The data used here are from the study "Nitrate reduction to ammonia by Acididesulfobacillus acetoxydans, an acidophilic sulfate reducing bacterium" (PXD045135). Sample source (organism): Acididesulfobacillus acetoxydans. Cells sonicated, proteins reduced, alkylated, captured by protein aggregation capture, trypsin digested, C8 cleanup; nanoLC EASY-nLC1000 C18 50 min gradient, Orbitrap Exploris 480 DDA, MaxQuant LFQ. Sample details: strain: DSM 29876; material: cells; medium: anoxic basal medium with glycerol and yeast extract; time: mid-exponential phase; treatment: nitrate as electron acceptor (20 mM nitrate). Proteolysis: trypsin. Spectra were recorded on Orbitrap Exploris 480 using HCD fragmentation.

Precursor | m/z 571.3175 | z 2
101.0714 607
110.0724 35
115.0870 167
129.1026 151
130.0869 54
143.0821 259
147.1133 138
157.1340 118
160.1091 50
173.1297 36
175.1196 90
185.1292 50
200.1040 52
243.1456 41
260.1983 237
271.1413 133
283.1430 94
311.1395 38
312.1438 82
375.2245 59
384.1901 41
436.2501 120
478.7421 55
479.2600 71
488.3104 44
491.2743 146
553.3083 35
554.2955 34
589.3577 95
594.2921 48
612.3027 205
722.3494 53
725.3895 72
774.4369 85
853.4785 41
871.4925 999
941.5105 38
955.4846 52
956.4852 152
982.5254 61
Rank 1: AAQPGQTIDIK, 0.99
Calculated monoisotopic mass: 1140.6139 Da
Precursor mass error: +5.7 ppm
Matched intensity: 78%
Cleavages seen: 8 of 10
Observed mass: 1140.620 Da
Order taken from the database: G5-Q6
Matched peaks: Imm-Q at 101.0714, a2 at 115.0870, y1-H2O at 129.1026, y1-NH3 at 130.0869, b2 at 143.0821, y1 at 147.1133, internal AQ at 200.1040, a3 at 243.1456, y2 at 260.1983, b3 at 271.1413, internal QPG at 283.1430, y3 at 375.2245, internal PGQT at 384.1901, y8 2+ at 436.2501, y4 at 488.3104, y9-H2O 2+ at 491.2743, y5 at 589.3577, internal PGQTID at 612.3027, y7 at 774.4369, y8-H2O at 853.4785, y8 at 871.4925, y9-NH3 at 982.5254